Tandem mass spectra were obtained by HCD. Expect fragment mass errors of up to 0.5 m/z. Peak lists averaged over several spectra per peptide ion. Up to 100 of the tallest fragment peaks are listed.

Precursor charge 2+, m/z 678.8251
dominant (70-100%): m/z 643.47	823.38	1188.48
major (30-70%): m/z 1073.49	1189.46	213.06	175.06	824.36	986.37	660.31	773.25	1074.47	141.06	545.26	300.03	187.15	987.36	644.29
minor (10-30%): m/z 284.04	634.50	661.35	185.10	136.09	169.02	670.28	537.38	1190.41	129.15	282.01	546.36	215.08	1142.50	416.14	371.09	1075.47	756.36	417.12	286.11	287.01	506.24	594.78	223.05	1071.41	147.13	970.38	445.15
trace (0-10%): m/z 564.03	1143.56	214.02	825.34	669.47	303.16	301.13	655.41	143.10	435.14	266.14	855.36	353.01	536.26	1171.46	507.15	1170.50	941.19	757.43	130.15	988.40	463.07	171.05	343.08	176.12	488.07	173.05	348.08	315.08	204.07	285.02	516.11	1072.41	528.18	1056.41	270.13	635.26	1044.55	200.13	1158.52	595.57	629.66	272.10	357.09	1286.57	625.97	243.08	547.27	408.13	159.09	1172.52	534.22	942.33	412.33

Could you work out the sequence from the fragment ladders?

With a charge of 2+, the precursor at m/z 678.8251 amounts to 1355.636 Da as a neutral molecule.

The y series goes from the C-terminus, and its starting value is water plus a proton (19.018):
y1 175.06: +156.04 = R
y2 303.16: +128.10 = K/Q
y3 416.14: +112.98 = L/I
y4 545.26: +129.12 = E
y5 660.31: +115.05 = D
y6 823.38: +163.07 = Y
y7 986.37: +162.99 = Y
y8 1073.49: +87.12 = S
y9 1188.48: +114.99 = D
How far from the last y ion to MH+? 168.16 = a gap, perhaps A + P

We read the b series from the N-terminus, starting from a proton (1.007):
b2 169.02: +168.01 = a gap, perhaps A + P
b3 284.04: +115.02 = D
b4 371.09: +87.05 = S
b5 534.22: +163.13 = Y
b ion 941.19: +406.97 = a gap, left open
MH+ - H2O - last b ion: 397.44 = a gap, left open

Combined: <gap 168.01>DSYYDEL(K/Q)R. These steps give only the mass of each gap. Read L as L or I.

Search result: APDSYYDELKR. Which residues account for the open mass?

The gap of 168.01 is AP, calculated 168.090.
The whole peptide comes to 1355.636 Da, against 1355.636 measured.

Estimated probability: 0.99
Fragment assignments: 643.47 y10(2+), 823.38 y6, 1188.48 y9, 1073.49 y8, 1189.46 y9 M+1, 175.06 y1, 824.36 y6 M+1, 986.37 y7, 660.31 y5, 1074.47 y8 M+1, 141.06 a2, 545.26 y4, 987.36 y7 M+1, 284.04 b3, 661.35 y5 M+1, 136.09 imm. Y, 169.02 b2, 537.38 y8(2+), 546.36 y4 M+1, 416.14 y3, 371.09 b4, 286.11 y2-NH3, 594.78 y9(2+), 303.16 y2, 266.14 b3-H2O, 353.01 b4-H2O, 1171.46 y9-NH3, 1170.50 y9-H2O, 941.19 b8, 343.08 a4, 516.11 b5-H2O, 1056.41 y8-NH3, 1172.52 y9-NH3 M+1, 534.22 b5, 942.33 b8 M+1, 412.33 y6(2+)